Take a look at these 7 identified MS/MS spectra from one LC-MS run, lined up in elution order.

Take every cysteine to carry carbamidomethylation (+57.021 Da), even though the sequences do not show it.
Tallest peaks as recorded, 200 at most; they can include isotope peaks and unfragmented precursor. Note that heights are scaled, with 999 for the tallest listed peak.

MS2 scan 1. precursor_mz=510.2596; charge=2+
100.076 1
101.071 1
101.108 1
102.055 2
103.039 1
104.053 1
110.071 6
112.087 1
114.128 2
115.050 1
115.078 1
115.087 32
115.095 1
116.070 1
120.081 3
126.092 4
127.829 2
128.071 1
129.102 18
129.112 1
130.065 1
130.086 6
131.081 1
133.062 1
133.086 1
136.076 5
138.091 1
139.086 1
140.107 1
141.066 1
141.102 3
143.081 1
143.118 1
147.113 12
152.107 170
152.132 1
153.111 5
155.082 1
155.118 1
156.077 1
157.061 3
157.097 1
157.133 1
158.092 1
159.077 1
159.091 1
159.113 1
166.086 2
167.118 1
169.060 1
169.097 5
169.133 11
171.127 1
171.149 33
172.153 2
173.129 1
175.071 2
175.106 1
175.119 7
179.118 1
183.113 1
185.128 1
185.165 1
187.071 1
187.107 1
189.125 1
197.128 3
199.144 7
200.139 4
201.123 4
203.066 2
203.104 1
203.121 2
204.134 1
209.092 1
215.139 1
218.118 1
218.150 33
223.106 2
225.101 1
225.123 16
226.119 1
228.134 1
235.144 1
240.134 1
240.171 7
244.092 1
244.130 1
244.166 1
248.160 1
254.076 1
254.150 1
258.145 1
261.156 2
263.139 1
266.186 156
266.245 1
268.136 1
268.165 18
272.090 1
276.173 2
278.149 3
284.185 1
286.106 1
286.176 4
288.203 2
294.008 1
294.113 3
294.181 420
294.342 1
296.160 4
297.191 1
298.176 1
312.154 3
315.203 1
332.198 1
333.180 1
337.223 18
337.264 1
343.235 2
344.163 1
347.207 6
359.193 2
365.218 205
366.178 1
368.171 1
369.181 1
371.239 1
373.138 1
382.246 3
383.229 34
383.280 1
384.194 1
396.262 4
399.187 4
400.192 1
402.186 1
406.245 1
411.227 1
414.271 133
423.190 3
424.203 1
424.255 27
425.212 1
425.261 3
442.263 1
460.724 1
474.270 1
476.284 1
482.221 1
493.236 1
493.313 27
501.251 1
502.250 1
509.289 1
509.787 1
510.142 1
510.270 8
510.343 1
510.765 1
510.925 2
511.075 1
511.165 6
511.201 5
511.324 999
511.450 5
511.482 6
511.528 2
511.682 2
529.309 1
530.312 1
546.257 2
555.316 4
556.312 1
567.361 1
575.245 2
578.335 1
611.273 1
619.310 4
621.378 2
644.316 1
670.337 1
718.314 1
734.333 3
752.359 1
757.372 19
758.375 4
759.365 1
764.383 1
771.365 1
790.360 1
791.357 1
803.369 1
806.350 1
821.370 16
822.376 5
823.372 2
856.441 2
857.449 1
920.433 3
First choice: VVSDK(cr)M(ox)EK
ID confidence: 0.90
Labelled peaks:
147.11,y1
423.19,y3
619.31,y4
734.33,y5
821.37,y6
920.43,y7
460.72,y7(2+)
199.14,b2
286.18,b3
129.10,y1-H2O
130.09,y1-NH3
258.15,y2-H2O
359.19,y3-CH4SO
555.32,y4-CH4SO
670.34,y5-CH4SO
757.37,y6-CH4SO
803.37,y6-H2O
402.19,y6-H2O(2+)
856.44,y7-CH4SO
268.17,b3-H2O
171.15,a2
501.25,prec-H2O(2+)
101.11,K immonium
102.06,E immonium
104.05,M immonium
172.15,a2 isotope
758.38,y6-CH4SO isotope
822.38,y6 isotope
823.37,y6 2nd isotope
857.45,y7-CH4SO isotope

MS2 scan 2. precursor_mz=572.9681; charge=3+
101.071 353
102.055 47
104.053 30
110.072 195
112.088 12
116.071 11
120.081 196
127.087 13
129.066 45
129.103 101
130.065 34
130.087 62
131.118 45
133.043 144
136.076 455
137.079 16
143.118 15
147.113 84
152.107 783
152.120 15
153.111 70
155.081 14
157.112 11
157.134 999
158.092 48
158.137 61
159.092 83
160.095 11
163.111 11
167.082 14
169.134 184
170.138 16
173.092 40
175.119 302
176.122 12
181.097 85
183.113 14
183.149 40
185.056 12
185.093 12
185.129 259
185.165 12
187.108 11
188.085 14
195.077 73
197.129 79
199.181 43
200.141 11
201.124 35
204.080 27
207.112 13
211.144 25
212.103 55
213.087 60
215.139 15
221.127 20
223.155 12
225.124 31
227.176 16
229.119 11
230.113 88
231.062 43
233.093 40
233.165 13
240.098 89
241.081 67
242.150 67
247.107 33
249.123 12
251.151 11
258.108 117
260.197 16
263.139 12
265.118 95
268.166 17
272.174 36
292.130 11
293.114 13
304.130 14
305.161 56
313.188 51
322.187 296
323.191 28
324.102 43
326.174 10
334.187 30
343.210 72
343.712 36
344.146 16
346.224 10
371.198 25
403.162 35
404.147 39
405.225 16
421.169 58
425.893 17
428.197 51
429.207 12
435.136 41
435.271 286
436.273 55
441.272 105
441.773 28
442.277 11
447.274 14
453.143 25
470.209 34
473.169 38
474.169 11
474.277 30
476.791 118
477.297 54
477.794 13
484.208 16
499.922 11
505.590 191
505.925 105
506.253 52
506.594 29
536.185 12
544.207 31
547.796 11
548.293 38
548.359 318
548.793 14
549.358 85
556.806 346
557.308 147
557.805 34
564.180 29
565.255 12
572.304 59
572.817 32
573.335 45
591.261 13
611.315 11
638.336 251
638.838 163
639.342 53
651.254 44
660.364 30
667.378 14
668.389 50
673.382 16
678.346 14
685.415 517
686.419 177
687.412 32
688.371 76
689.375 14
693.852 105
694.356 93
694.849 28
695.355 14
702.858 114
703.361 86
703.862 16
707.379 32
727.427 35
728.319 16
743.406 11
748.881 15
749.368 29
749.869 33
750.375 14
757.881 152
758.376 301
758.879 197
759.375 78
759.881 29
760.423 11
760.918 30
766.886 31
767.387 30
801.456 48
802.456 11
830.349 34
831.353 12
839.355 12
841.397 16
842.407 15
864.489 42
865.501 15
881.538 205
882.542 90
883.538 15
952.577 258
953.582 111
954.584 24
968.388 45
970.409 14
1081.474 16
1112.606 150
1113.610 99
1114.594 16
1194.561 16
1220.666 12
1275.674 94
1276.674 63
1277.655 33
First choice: ALQEYCAK(cr)HLIFR
ID confidence: 0.99
Labelled peaks:
175.12,y1
322.19,y2
435.27,y3
548.36,y4
685.42,y5
343.21,y5(2+)
881.54,y6
441.27,y6(2+)
952.58,y7
476.79,y7(2+)
1112.61,y8
556.81,y8(2+)
1275.67,y9
638.34,y9(2+)
702.86,y10(2+)
766.89,y11(2+)
185.13,b2
313.19,b3
158.09,y1-NH3
305.16,y2-NH3
668.39,y5-NH3
548.29,y8-NH3(2+)
693.85,y10-H2O(2+)
757.88,y11-H2O(2+)
758.38,y11-NH3(2+)
157.13,a2
199.18,int LI-CO
223.16,int HL-CO
227.18,int LI
230.11,int QE-CO
240.10,int QE-H2O
242.15,int LQ
251.15,int HL
258.11,int QE
265.12,int EY-CO
268.17,int AK(cr)
293.11,int EY
324.10,int YC
334.19,int K(cr)H
403.16,int QEY-H2O
405.23,int AK(cr)H
421.17,int QEY
428.20,int CAK(cr)
435.14,int EYC-H2O
447.27,int K(cr)HL
453.14,int EYC
565.26,int CAK(cr)H
591.26,int YCAK(cr)
101.07,Q immonium
102.06,E immonium
110.07,H immonium
112.09,R-NH3 immonium
120.08,F immonium
133.04,C(cam) immonium
136.08,Y immonium
137.08,Y immonium isotope
158.14,a2 isotope
176.12,y1 isotope
323.19,y2 isotope
343.71,y5(2+) isotope
436.27,y3 isotope
441.77,y6(2+) isotope
442.28,y6(2+) 2nd isotope
477.30,y7(2+) isotope
477.79,y7(2+) 2nd isotope
548.79,y8-NH3(2+) isotope
549.36,y4 isotope
557.31,y8(2+) isotope
557.81,y8(2+) 2nd isotope
638.84,y9(2+) isotope
639.34,y9(2+) 2nd isotope
686.42,y5 isotope
694.36,y10-H2O(2+) isotope
703.36,y10(2+) isotope
703.86,y10(2+) 2nd isotope
758.88,y11-NH3(2+) isotope
759.38,y11-NH3(2+) 2nd isotope
759.88,y11-NH3(2+) 3rd isotope
767.39,y11(2+) isotope
882.54,y6 isotope
883.54,y6 2nd isotope
953.58,y7 isotope
954.58,y7 2nd isotope
1113.61,y8 isotope
1276.67,y9 isotope

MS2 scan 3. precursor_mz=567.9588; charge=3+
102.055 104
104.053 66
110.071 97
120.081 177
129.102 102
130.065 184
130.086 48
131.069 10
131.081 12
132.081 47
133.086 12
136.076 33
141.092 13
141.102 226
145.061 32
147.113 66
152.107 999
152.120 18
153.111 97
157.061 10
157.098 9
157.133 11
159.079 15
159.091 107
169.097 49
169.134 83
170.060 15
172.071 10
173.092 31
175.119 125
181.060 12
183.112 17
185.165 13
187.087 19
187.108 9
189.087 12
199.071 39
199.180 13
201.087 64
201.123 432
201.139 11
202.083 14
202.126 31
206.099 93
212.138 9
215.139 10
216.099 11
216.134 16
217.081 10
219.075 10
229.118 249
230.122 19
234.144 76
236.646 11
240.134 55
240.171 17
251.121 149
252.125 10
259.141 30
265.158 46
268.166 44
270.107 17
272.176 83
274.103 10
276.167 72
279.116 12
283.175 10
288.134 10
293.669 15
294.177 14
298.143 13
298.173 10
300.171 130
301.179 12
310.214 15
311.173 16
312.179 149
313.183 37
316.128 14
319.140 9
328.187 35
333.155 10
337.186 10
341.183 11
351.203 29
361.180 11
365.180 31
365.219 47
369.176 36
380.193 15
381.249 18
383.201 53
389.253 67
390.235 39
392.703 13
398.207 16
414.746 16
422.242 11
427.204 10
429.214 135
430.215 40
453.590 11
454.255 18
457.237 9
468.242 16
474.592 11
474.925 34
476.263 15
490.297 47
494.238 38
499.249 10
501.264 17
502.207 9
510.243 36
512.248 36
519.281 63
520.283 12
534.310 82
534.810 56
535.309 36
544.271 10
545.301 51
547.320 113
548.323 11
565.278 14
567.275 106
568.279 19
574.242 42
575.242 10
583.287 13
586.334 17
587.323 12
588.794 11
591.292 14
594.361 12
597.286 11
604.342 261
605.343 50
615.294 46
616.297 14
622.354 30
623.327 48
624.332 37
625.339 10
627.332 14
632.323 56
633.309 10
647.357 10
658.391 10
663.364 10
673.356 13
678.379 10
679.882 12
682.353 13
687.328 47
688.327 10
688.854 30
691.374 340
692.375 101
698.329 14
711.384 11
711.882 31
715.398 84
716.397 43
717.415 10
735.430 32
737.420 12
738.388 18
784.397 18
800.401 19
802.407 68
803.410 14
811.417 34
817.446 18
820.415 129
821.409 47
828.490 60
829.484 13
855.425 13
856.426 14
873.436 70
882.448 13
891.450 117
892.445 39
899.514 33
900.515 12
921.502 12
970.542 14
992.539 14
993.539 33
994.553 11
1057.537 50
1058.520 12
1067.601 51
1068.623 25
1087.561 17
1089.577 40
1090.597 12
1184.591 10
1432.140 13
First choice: IWEWK(cr)AESGGTITR
ID confidence: 0.99
Labelled peaks:
175.12,y1
276.17,y2
389.25,y3
490.30,y4
547.32,y5
604.34,y6
691.37,y7
820.42,y8
891.45,y9
300.17,b2
429.21,b3
615.29,b4
811.42,b5
882.45,b6
259.14,y2-NH3
236.65,y4-H2O(2+)
265.16,y5-H2O(2+)
586.33,y6-H2O
293.67,y6-H2O(2+)
337.19,y7-H2O(2+)
802.41,y8-H2O
873.44,y9-H2O
597.29,b4-H2O
272.18,a2
202.08,int SGG
216.10,int GGT
274.10,int ESG
494.24,int EWK(cr)-H2O
502.21,int WEW
512.25,int EWK(cr)
583.29,int EWK(cr)A
698.33,int WEWK(cr)
102.06,E immonium
159.09,W immonium
430.22,b3 isotope
548.32,y5 isotope
605.34,y6 isotope
616.30,b4 isotope
692.38,y7 isotope
803.41,y8-H2O isotope
892.45,y9 isotope

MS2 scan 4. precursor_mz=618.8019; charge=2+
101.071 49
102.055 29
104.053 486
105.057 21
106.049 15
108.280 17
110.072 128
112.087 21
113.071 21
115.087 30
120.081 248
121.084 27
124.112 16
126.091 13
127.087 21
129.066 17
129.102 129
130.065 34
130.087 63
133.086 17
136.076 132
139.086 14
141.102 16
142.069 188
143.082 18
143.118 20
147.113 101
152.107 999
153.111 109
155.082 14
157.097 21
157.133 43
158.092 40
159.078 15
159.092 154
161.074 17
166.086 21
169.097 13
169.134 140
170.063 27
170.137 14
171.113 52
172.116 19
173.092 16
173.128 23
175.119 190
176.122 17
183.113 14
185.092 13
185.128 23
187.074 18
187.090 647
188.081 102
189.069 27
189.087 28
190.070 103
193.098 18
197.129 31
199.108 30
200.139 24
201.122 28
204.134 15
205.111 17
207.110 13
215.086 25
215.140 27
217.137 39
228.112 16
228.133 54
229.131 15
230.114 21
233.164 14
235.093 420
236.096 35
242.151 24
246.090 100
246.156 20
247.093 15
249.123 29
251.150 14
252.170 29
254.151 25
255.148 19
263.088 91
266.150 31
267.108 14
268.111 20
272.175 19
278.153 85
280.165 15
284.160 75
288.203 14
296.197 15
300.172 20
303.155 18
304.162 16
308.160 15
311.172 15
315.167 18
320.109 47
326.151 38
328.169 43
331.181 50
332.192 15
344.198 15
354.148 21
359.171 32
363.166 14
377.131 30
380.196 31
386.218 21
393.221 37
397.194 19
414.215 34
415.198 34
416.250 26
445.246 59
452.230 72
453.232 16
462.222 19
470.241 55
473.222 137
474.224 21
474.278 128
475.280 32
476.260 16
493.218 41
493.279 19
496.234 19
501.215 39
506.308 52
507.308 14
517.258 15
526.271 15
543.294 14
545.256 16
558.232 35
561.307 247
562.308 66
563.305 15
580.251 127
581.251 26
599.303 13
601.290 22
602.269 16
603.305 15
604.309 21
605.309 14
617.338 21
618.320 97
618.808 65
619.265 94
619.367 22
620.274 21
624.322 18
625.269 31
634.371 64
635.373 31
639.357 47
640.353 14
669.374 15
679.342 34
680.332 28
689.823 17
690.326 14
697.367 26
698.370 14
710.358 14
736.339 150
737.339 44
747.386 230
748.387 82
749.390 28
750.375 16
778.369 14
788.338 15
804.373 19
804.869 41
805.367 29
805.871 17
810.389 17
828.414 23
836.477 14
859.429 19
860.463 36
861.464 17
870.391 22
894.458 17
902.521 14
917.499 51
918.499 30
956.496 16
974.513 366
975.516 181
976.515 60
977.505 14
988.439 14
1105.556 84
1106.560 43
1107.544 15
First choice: MMGGLWSK(cr)MK
ID confidence: 0.99
Labelled peaks:
147.11,y1
278.15,y2
474.28,y3
561.31,y4
747.39,y5
860.46,y6
917.50,y7
974.51,y8
1105.56,y9
263.09,b2
320.11,b3
377.13,b4
129.10,y1-H2O
130.09,y1-NH3
543.29,y4-H2O
956.50,y8-H2O
235.09,a2
228.13,int GGL
246.09,int MGG
414.22,int GGLW
415.20,int SK(cr)M
452.23,int WSK(cr)-H2O
470.24,int WSK(cr)
104.05,M immonium
159.09,W immonium
105.06,M immonium isotope
236.10,a2 isotope
247.09,int MGG isotope
453.23,int WSK(cr)-H2O isotope
475.28,y3 isotope
562.31,y4 isotope
748.39,y5 isotope
749.39,y5 2nd isotope
861.46,y6 isotope
918.50,y7 isotope
975.52,y8 isotope
976.52,y8 2nd isotope
1106.56,y9 isotope

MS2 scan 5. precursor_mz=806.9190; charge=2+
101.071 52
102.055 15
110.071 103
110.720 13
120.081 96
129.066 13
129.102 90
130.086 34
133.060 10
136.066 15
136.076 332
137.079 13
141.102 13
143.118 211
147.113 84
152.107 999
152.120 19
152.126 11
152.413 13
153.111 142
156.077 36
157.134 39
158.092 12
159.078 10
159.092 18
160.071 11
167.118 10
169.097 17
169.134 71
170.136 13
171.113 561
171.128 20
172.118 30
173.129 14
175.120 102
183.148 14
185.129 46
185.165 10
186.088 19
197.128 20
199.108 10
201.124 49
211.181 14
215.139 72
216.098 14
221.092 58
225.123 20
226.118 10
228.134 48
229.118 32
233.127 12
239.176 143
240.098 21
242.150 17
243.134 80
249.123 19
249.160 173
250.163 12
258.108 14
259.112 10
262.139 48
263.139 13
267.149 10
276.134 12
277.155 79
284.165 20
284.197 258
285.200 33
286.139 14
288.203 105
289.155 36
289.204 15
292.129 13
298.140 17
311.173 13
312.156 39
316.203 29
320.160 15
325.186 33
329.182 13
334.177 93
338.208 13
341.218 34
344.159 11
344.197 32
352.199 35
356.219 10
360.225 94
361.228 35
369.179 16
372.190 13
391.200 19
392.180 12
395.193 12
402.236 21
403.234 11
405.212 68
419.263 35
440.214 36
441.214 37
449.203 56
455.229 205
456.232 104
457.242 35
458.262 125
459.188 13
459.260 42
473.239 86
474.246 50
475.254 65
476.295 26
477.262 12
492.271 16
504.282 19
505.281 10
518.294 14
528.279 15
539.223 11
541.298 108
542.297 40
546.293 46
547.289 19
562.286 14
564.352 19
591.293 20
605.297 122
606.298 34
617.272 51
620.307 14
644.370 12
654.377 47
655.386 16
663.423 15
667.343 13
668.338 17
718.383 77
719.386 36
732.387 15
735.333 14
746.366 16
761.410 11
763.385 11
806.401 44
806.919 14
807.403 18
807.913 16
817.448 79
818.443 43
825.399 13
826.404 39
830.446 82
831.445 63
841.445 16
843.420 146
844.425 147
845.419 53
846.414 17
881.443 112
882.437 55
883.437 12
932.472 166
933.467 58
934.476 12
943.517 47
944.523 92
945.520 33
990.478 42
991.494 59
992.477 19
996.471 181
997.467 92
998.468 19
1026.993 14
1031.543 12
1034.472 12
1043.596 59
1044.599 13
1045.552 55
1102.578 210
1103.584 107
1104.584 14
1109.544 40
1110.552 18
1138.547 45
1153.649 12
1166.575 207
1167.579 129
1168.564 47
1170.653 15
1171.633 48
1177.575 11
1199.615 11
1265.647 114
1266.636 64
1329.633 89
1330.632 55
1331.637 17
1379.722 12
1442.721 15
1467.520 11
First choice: VALYGIDYLM(ox)K(cr)DK
ID confidence: 0.99
Labelled peaks:
147.11,y1
262.14,y2
458.26,y3
605.30,y4
718.38,y5
881.44,y6
996.47,y7
1166.58,y9
1329.63,y10
1442.72,y11
171.11,b2
284.20,b3
504.28,b5
732.39,b7
129.10,y1-H2O
130.09,y1-NH3
541.30,y4-CH4SO
817.45,y6-CH4SO
932.47,y7-CH4SO
1045.55,y8-CH4SO
1102.58,y9-CH4SO
1265.65,y10-CH4SO
667.34,b11-H2O(2+)
143.12,a2
806.92,prec(2+)
286.14,int GID
334.18,int LYG
392.18,int IDY
405.21,int ALYG
449.20,int YGID
459.19,int M(ox)K(cr)D
620.31,int YLM(ox)K(cr)
136.08,Y immonium
137.08,Y immonium isotope
172.12,b2 isotope
285.20,b3 isotope
459.26,y3 isotope
505.28,b5 isotope
542.30,y4-CH4SO isotope
606.30,y4 isotope
719.39,y5 isotope
933.47,y7-CH4SO isotope
934.48,y7-CH4SO 2nd isotope
997.47,y7 isotope
998.47,y7 2nd isotope
1103.58,y9-CH4SO isotope
1104.58,y9-CH4SO 2nd isotope
1167.58,y9 isotope
1330.63,y10 isotope
1331.64,y10 2nd isotope

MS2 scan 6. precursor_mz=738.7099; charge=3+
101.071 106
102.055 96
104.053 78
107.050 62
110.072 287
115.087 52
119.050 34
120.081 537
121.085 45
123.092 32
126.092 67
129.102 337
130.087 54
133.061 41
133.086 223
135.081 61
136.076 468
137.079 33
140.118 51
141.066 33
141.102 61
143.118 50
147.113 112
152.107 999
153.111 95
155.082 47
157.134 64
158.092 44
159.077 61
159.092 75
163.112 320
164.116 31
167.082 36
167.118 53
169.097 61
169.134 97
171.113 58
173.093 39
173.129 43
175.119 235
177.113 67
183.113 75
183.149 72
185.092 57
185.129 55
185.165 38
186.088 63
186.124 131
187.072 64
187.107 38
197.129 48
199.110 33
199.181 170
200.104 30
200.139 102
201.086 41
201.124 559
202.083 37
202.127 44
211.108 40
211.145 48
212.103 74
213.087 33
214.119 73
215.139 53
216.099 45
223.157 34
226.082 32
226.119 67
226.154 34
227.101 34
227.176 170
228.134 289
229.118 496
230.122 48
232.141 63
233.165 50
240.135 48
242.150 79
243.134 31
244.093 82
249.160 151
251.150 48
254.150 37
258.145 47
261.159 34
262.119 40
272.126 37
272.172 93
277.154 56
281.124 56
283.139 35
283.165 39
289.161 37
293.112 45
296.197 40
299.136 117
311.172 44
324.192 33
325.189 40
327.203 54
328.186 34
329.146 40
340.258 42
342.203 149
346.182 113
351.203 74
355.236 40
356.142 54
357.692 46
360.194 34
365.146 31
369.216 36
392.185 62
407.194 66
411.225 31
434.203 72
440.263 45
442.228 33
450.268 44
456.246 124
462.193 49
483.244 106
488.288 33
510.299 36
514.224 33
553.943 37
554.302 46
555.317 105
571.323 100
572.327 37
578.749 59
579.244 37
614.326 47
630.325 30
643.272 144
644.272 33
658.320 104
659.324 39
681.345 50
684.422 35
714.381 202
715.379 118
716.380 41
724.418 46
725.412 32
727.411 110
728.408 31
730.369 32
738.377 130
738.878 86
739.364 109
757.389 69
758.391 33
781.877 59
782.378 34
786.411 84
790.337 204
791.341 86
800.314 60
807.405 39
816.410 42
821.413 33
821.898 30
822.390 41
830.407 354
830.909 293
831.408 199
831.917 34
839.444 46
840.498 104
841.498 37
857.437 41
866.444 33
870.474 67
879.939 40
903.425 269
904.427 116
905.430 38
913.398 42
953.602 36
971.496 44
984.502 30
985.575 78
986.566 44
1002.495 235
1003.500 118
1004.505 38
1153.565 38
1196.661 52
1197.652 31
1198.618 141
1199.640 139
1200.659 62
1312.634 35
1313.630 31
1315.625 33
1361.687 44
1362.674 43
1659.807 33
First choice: DLLNVPSNYK(cr)VLFCHGGGR
ID confidence: 0.99
Labelled peaks:
175.12,y1
232.14,y2
289.16,y3
346.18,y4
483.24,y5
643.27,y6
790.34,y7
903.43,y8
1002.50,y9
1198.62,y10
1361.69,y11
681.35,y11(2+)
781.88,y13(2+)
1659.81,y14
830.41,y14(2+)
879.94,y15(2+)
229.12,b2
342.20,b3
456.25,b4
555.32,b5
866.44,b14(2+)
158.09,y1-NH3
821.41,y14-H2O(2+)
821.90,y14-NH3(2+)
984.50,y17-H2O(2+)
211.11,b2-H2O
324.19,b3-H2O
857.44,b14-H2O(2+)
201.12,a2
281.12,int PSN-H2O
299.14,int PSN
311.17,int NVP
327.20,int LNV
365.15,int SNY
658.32,int PSNYK(cr)
757.39,int PSNYK(cr)V
110.07,H immonium
120.08,F immonium
136.08,Y immonium
121.09,F immonium isotope
137.08,Y immonium isotope
202.13,a2 isotope
230.12,b2 isotope
644.27,y6 isotope
659.32,int PSNYK(cr) isotope
758.39,int PSNYK(cr)V isotope
782.38,y13(2+) isotope
791.34,y7 isotope
830.91,y14(2+) isotope
831.41,y14(2+) 2nd isotope
831.92,y14(2+) 3rd isotope
904.43,y8 isotope
905.43,y8 2nd isotope
1003.50,y9 isotope
1004.51,y9 2nd isotope

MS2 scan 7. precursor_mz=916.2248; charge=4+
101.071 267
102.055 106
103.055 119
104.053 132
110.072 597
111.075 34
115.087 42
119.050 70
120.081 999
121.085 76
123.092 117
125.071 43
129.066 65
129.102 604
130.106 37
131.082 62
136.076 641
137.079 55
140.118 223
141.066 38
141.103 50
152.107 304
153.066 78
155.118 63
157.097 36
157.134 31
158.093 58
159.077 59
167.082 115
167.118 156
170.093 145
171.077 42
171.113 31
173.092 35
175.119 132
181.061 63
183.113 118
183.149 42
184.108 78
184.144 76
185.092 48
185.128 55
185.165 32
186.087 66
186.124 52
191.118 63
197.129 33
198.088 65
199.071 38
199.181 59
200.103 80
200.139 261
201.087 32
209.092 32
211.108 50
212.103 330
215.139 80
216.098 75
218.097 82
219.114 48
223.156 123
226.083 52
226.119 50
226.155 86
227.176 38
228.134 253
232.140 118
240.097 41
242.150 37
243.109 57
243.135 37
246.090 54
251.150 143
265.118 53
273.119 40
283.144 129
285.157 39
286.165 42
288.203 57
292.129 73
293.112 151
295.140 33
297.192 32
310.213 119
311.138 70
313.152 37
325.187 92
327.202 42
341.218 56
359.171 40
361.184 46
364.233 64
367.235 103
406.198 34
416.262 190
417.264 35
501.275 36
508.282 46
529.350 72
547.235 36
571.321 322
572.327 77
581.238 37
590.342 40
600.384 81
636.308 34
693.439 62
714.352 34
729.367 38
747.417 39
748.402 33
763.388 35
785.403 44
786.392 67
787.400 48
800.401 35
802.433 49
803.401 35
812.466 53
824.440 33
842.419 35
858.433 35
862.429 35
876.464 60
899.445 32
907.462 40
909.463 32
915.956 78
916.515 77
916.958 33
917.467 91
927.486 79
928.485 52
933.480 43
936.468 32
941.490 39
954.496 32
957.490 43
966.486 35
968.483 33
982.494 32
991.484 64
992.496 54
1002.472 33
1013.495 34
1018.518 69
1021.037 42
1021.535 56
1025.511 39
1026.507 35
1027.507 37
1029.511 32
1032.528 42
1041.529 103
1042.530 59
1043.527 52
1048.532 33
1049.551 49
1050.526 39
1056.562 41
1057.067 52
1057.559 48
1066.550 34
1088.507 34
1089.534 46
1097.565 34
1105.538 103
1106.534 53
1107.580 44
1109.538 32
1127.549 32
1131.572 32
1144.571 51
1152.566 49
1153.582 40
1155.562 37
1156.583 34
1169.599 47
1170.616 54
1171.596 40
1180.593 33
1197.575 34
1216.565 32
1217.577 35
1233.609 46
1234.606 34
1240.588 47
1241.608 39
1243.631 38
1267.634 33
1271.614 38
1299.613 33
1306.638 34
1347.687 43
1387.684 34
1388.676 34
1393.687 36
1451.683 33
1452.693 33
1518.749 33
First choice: IK(cr)GLNVMQNLLTAHPDVQAVFAQNDEM(ox)ALGALR
ID confidence: 0.90
Labelled peaks:
175.12,y1
288.20,y2
416.26,y4
529.35,y5
600.38,y6
747.42,y7
876.46,y8
991.48,y9
1105.54,y10
1451.68,y13
310.21,b2
367.24,b3
693.44,b6
1056.56,b19(2+)
158.09,y1-NH3
812.47,y8-CH4SO
927.49,y9-CH4SO
1041.53,y10-CH4SO
1088.51,y10-NH3
1169.60,y11-CH4SO
1216.57,y11-NH3
1049.55,b9-NH3
242.15,int ALG
285.16,int GLN
327.20,int LNV
341.22,int NLL
101.07,Q immonium
102.06,E immonium
104.05,M immonium
110.07,H immonium
120.08,F immonium
111.08,H immonium isotope
121.09,F immonium isotope
417.26,y4 isotope
928.49,y9-CH4SO isotope
992.50,y9 isotope
1042.53,y10-CH4SO isotope
1043.53,y10-CH4SO 2nd isotope
1057.07,b19(2+) isotope
1106.53,y10 isotope
1217.58,y11-NH3 isotope
1452.69,y13 isotope

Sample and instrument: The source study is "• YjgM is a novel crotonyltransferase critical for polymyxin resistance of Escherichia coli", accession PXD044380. Source organism: Escherichia coli. The study asks whether lysine crotonylation occurs in Escherichia coli and how the crotonyltransferase YjgM affects polymyxin resistance through crotonylation of PmrA. Crotonylated peptides were enriched from whole-cell protein digests and analysed by LC-MS/MS. Only one wild-type run is deposited here. Sample details: material: whole-cell protein; genotype: wild type; extract: crotonyl-lysine peptide enrichment. Digestion enzyme: trypsin. MS2 spectra: HCD, acquired on Q Exactive.